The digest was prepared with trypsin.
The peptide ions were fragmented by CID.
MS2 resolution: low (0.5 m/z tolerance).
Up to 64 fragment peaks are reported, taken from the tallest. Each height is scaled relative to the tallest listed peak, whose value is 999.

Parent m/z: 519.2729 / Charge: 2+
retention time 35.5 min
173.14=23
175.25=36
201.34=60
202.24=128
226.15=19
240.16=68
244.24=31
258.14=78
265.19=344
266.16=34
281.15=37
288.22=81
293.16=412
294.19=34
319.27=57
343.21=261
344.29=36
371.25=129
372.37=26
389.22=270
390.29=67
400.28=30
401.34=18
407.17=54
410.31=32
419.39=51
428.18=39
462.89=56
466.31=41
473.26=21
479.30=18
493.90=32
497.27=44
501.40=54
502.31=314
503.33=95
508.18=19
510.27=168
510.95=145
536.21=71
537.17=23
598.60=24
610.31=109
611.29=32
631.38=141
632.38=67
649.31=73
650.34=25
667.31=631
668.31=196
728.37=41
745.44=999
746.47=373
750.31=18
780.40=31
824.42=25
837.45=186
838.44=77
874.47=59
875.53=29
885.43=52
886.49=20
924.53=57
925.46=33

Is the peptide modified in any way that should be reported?
None.

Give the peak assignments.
{"y1 +R": 175.25, "y3 +GS": 319.27, "y4 +F": 466.31, "y6 +SG": 610.31, "y7 +G": 667.31, "y8 +I": 780.40, "y9 +G": 837.45, "y10 +S": 924.53, "b3 +ISG": 258.14, "b4 +I": 371.25, "b5 +G": 428.18, "y2-H2O": 244.24, "y7-H2O": 649.31, "b3-H2O": 240.16, "b6-H2O": 497.27, "a2": 173.14, "a4": 343.21, "a5": 400.28, "precursor-H2O 2+": 510.27, "b4 13C": 372.37, "y6 13C": 611.29, "y7 13C": 668.31, "y9 13C": 838.44, "y10 13C": 925.46}

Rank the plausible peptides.
ISGIGSGFGSR, very strong, 99%

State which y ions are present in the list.
y1, y3, y4, y6, y7, y8, y9 and y10.

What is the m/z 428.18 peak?
The identity of the m/z 428.18 peak is b5: the first 5 residues (ISGIG), charge 1+.

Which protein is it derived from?
Keratin, type II cytoskeletal 75 (Krt75, Q8BGZ7), residues 50 to 60.